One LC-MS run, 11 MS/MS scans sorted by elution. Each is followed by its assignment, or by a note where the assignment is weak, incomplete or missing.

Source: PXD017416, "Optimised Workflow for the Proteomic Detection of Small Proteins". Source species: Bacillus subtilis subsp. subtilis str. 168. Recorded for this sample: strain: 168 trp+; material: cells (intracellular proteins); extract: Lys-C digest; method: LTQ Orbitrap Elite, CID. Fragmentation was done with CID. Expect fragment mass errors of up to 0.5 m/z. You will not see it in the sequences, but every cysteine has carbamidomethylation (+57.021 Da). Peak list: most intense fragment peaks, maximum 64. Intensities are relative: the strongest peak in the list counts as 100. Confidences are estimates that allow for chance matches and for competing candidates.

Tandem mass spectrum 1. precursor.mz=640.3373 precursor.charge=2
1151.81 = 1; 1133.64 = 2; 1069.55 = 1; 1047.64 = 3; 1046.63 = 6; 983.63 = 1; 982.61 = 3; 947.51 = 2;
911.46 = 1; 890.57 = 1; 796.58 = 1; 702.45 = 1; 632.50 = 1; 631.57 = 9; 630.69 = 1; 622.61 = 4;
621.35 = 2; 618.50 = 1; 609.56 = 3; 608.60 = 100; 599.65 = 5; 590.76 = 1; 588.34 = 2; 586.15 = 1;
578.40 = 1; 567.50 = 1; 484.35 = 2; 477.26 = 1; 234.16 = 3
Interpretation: LVRDAM[Oxidation]TSGVSK, probable
Calculated mass: 1278.6602 Da; Protein's organism: Bacillus subtilis; Residues whose order the peaks leave open: L1-D4, A5-M6, T7-G9
Fragment matches: 234.16: y2; 484.35: b4; 631.57: precursor-H2O²⁺; 702.45: b6; 947.51: b9; 1046.63: b10; 1047.64: b10 M+1; 1133.64: b11

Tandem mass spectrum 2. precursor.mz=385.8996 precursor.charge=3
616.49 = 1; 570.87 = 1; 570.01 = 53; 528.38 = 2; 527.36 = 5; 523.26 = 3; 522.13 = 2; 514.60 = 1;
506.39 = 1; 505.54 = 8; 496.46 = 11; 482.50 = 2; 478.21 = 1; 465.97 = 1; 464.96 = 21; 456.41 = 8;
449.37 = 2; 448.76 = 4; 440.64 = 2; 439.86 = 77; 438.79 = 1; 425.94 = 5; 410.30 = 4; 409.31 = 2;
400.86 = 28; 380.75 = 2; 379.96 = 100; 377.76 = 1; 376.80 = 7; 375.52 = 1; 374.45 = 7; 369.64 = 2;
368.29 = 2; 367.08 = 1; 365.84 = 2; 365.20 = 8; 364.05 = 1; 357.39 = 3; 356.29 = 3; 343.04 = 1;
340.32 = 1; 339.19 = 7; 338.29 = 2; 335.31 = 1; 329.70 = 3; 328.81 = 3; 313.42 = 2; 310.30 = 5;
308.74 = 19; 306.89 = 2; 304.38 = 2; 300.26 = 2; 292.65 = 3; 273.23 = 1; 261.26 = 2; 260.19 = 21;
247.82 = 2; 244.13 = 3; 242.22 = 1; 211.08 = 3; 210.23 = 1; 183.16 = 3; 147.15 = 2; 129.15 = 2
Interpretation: QVQAIAREIK, secure
Calculated mass: 1154.6772 Da; Protein's organism: Bacillus subtilis; Residues whose order the peaks leave open: Q1-V2, A6-E8, I9-K10
Fragment matches: 129.15: y1-H2O; 211.08: b2-NH3; 260.19: y2; 308.74: y5²⁺; 339.19: b3-NH3; 365.20: y6²⁺; 379.96: precursor-H2O³⁺; 400.86: y7²⁺; 410.30: b4-NH3; 439.86: b8-H2O²⁺; 448.76: b8²⁺; 464.96: y8²⁺; 496.46: b9-H2O²⁺; 505.54: b9²⁺ or y9-H2O²⁺; 527.36: y4-H2O; 528.38: y4-H2O M+1

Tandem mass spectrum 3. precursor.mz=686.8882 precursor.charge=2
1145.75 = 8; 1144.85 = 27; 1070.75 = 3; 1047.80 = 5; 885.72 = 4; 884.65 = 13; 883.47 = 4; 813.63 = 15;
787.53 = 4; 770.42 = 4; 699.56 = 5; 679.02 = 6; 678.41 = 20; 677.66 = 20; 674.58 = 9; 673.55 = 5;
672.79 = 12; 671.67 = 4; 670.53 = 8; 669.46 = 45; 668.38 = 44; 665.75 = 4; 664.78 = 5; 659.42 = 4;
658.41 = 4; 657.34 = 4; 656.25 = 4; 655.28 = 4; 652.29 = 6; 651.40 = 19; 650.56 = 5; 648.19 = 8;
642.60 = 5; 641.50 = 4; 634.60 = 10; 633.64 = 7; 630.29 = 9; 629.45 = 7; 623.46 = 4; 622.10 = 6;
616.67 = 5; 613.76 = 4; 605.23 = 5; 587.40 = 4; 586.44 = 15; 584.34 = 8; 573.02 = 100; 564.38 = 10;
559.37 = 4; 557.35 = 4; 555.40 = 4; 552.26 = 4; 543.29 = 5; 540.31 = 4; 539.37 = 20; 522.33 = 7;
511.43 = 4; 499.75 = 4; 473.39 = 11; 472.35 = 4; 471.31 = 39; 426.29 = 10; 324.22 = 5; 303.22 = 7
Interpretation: NNPYANIIAVRK, secure
Calculated mass: 1371.7623 Da; Protein's organism: Bacillus subtilis; Residues whose order the peaks leave open: A9-V10, R11-K12
Fragment matches: 303.22: y2; 471.31: b4-H2O; 473.39: y4; 543.29: b5-NH3; 573.02: y10²⁺; 586.44: y5; 587.40: y5 M+1; 699.56: y6; 770.42: b7-NH3; 787.53: b7; 813.63: y7; 883.47: b8-NH3; 884.65: y8; 885.72: y8 M+1; 1047.80: y9; 1070.75: b10; 1144.85: y10; 1145.75: y10 M+1

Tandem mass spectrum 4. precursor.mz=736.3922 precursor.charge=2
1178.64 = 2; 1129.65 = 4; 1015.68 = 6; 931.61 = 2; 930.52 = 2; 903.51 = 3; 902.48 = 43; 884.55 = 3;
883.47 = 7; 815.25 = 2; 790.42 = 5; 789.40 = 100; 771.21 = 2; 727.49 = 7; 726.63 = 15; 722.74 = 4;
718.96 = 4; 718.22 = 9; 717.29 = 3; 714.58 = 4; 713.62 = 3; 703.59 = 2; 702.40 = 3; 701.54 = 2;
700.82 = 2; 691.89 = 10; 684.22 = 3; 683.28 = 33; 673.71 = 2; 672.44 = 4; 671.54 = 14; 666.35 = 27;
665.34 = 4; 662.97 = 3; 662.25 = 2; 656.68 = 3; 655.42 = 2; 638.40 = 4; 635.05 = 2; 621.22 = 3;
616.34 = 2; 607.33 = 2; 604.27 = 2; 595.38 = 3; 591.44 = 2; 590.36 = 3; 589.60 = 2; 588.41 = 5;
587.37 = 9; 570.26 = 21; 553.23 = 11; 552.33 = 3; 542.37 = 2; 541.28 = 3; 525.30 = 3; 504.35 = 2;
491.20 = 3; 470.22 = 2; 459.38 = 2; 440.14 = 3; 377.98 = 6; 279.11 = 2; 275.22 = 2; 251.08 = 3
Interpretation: GAQAEITELAEALR, favoured
Fragment matches: 440.14: b5-NH3; 541.28: y5-H2O; 552.33: b6-H2O; 553.23: b6-NH3; 570.26: b6; 655.42: y6-NH3; 671.54: b7; 902.48: y8; 903.51: y8 M+1; 1015.68: y9

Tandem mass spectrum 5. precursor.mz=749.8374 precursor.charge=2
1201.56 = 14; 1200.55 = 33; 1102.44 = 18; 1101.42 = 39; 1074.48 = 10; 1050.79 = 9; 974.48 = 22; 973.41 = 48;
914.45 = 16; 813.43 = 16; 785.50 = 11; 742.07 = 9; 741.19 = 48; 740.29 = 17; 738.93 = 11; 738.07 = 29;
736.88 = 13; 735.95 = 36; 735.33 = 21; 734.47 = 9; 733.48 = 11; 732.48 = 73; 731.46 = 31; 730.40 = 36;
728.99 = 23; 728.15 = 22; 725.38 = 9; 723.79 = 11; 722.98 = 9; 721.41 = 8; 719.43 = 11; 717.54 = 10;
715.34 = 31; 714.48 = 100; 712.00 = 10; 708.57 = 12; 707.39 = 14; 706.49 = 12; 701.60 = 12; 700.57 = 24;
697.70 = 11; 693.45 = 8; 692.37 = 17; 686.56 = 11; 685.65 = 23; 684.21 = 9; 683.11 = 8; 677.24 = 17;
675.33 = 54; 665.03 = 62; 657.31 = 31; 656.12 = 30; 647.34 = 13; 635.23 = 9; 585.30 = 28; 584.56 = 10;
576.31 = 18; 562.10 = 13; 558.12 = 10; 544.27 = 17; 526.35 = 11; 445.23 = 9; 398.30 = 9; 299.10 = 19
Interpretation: GIQVQCVECDYK, secure
Calculated mass: 1497.6592 Da; Protein's organism: Bacillus subtilis; Residues whose order the peaks leave open: D10-K12
Fragment matches: 299.10: b3; 398.30: b4; 526.35: b5; 585.30: y4; 665.03: y10²⁺; 714.48: y5; 715.34: y5 M+1; 721.41: y11²⁺; 741.19: precursor-H2O²⁺; 785.50: b7; 813.43: y6; 914.45: b8; 973.41: y7; 974.48: y7 M+1; 1074.48: b9; 1101.42: y8; 1102.44: y8 M+1; 1200.55: y9; 1201.56: y9 M+1

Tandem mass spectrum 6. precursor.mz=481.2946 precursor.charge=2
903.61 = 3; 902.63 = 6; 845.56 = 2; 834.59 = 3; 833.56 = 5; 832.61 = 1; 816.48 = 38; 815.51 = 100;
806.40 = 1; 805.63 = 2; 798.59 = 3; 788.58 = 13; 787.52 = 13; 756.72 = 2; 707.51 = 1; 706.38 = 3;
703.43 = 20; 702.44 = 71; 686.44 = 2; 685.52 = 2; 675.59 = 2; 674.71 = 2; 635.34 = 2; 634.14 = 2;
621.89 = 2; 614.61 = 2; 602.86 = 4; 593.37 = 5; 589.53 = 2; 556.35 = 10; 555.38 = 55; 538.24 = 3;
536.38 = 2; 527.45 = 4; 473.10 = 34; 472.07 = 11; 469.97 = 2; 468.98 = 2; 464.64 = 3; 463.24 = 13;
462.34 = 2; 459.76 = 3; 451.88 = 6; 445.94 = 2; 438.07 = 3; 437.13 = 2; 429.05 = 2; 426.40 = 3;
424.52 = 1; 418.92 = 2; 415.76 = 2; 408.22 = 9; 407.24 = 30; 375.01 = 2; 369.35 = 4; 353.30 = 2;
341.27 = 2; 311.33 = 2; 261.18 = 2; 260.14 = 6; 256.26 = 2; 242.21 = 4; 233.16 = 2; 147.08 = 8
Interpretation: RVLGEFLK, secure
Calculated mass: 960.5757 Da; Protein's organism: Bacillus subtilis; Residues whose order the peaks leave open: R1-V2
Fragment matches: 147.08: y1; 242.21: y2-H2O; 260.14: y2; 341.27: a3; 369.35: b3; 407.24: y3; 426.40: b4; 472.07: precursor-H2O²⁺; 527.45: a5; 536.38: y4; 538.24: b5-NH3; 555.38: b5; 556.35: b5 M+1; 593.37: y5; 685.52: b6-NH3; 702.44: b6; 703.43: b6 M+1; 706.38: y6; 707.51: y6 M+1; 787.52: y7-H2O or a7; 798.59: b7-NH3; 815.51: b7; 816.48: b7 M+1

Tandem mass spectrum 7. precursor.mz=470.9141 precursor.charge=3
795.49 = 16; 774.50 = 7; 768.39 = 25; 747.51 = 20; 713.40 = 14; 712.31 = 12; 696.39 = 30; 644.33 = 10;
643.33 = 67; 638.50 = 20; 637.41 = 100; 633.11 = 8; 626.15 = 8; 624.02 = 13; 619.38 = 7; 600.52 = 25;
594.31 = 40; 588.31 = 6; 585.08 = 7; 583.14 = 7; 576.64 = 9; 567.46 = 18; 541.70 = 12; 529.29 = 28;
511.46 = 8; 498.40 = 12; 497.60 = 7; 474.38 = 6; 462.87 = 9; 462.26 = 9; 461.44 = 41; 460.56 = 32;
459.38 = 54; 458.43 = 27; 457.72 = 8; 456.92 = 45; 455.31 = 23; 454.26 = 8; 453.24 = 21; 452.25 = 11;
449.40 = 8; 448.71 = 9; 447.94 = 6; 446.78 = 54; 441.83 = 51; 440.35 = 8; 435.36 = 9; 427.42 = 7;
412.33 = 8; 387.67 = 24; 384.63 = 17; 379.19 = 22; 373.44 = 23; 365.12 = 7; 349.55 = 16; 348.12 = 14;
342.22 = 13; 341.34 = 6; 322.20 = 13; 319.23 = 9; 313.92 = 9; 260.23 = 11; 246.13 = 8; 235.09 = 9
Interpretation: KEEAANMYTILK, secure
Calculated mass: 1409.7225 Da; Protein's organism: Bacillus subtilis; Residues whose order the peaks leave open: K1-A4, L11-K12
Fragment matches: 260.23: y2; 322.20: b6²⁺; 373.44: y3; 387.67: b7²⁺; 440.35: b4-H2O; 441.83: y7²⁺; 458.43: b4; 474.38: y4; 529.29: b5; 576.64: b10²⁺; 619.38: y5-H2O; 633.11: b11²⁺ or y11-H2O²⁺; 637.41: y5; 638.50: y5 M+1; 643.33: b6; 644.33: b6 M+1; 768.39: y6; 774.50: b7

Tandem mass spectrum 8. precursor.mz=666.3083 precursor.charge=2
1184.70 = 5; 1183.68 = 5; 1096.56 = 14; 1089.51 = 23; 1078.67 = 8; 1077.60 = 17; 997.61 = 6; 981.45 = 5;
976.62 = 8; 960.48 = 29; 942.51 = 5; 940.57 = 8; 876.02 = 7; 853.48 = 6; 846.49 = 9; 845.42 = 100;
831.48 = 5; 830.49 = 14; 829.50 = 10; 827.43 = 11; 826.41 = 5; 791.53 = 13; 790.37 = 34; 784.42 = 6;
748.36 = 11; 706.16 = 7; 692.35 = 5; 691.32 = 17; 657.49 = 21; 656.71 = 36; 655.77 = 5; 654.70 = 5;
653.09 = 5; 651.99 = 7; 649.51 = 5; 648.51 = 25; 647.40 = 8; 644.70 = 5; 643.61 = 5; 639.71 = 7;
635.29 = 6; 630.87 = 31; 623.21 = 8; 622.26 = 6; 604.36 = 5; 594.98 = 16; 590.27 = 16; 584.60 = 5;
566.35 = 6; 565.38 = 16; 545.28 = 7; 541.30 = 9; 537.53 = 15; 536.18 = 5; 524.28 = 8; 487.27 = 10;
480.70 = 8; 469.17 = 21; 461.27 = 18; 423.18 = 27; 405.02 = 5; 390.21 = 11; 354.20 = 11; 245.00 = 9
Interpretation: ELEDPSAEAGWK, secure
Calculated mass: 1330.6041 Da; Protein's organism: Bacillus subtilis; Residues whose order the peaks leave open: E1-L2, S6-A7, G10-K12
Fragment matches: 354.20: b3-H2O; 390.21: y3; 423.18: y8²⁺; 461.27: y4; 469.17: b4-H2O; 480.70: y9²⁺; 487.27: b4; 545.28: y10²⁺; 590.27: y5; 748.36: y7; 827.43: y8-H2O; 845.42: y8; 846.49: y8 M+1; 853.48: b8-H2O; 960.48: y9; 981.45: b10-H2O; 1089.51: y10

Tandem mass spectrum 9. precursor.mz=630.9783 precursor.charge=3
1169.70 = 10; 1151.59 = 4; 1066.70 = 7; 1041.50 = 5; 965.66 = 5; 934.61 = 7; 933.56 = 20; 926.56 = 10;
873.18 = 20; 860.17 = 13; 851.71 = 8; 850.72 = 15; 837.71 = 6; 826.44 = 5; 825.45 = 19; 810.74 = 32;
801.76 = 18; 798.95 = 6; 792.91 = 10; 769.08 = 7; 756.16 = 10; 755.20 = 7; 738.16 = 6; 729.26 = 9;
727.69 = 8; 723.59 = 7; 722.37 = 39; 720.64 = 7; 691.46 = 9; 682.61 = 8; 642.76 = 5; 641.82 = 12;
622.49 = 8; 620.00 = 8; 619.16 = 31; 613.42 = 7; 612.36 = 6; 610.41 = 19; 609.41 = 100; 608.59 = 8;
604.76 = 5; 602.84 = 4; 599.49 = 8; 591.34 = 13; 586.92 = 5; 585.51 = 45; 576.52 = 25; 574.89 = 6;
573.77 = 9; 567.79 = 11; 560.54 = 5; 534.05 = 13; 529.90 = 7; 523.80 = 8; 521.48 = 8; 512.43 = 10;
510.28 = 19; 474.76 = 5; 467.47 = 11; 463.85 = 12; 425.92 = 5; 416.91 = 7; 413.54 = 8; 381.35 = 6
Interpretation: GDVYRYATDQIVEYAK, secure
Calculated mass: 1889.9159 Da; Protein's organism: Bacillus subtilis; Residues whose order the peaks leave open: G1-D2, Y6-A7, Y14-A15
Fragment matches: 381.35: y3; 413.54: b7²⁺; 425.92: y7²⁺; 463.85: b8²⁺; 510.28: y4; 512.43: b9-H2O²⁺; 521.48: b9²⁺; 534.05: y9²⁺; 573.77: y14³⁺; 576.52: b10-H2O²⁺; 585.51: b10²⁺; 591.34: b5; 609.41: y5; 610.41: y5 M+1; 641.82: b11²⁺; 691.46: b12²⁺; 722.37: y6; 729.26: y12²⁺; 756.16: b13²⁺; 810.74: y13²⁺; 825.45: b7; 826.44: b7 M+1; 860.17: y14²⁺; 873.18: b15²⁺; 926.56: b8; 965.66: y8; 1041.50: b9; 1066.70: y9; 1151.59: b10-H2O; 1169.70: b10

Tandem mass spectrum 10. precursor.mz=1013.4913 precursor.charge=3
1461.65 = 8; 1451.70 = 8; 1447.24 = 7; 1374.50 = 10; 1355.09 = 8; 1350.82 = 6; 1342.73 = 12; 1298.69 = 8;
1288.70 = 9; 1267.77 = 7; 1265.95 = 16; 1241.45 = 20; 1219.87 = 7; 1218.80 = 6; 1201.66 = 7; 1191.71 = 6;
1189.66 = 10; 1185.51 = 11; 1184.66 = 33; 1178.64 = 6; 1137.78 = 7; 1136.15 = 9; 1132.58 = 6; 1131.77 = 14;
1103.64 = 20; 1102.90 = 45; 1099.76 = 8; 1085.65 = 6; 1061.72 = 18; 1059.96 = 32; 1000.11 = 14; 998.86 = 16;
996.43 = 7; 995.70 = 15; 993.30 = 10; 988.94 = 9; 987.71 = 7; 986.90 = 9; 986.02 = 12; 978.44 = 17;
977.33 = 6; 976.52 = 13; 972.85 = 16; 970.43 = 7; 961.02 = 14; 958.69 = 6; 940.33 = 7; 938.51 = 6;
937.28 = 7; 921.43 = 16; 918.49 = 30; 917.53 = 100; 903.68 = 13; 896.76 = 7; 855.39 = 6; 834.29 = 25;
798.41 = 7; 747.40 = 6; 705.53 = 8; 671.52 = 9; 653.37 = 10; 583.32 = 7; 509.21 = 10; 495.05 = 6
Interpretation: VTEEVIYSPADGTVMDLSDVPDPVFSQK, probable
Calculated mass: 3037.4478 Da; Protein's organism: Bacillus subtilis; Residues whose order the peaks leave open: V1-E3, E4-V5, P9-V14, M15-S18, D19-V20, P21-D22, P23-V24, F25-K28
Fragment matches: 509.21: y4; 653.37: b6-H2O; 671.52: b6; 705.53: y6; 834.29: b7; 917.53: y8; 918.49: y8 M+1; 921.43: b8; 1059.96: y20²⁺; 1061.72: b20²⁺; 1102.90: y21²⁺; 1131.77: y10; 1132.58: y10 M+1; 1184.66: y22²⁺; 1241.45: y23²⁺; 1265.95: b24²⁺; 1355.09: y25²⁺; 1461.65: b14

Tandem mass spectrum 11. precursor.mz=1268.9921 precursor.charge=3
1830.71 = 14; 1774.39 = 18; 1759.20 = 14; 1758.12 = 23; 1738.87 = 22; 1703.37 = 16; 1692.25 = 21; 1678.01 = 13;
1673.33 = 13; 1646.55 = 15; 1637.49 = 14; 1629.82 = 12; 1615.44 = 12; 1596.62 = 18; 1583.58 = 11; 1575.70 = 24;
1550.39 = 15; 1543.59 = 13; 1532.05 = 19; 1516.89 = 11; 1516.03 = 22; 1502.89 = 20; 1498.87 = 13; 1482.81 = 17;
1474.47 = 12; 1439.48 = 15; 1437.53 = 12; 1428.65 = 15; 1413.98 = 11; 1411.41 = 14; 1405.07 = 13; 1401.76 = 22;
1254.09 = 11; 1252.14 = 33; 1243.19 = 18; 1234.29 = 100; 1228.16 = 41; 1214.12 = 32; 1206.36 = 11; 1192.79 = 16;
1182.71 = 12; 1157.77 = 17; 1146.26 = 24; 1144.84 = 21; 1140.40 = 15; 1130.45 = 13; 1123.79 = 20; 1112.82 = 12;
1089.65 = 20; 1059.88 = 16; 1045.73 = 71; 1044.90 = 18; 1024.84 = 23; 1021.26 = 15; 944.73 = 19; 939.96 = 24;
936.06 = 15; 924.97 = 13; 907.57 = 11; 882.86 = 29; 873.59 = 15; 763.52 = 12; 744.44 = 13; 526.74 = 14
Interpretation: no confident match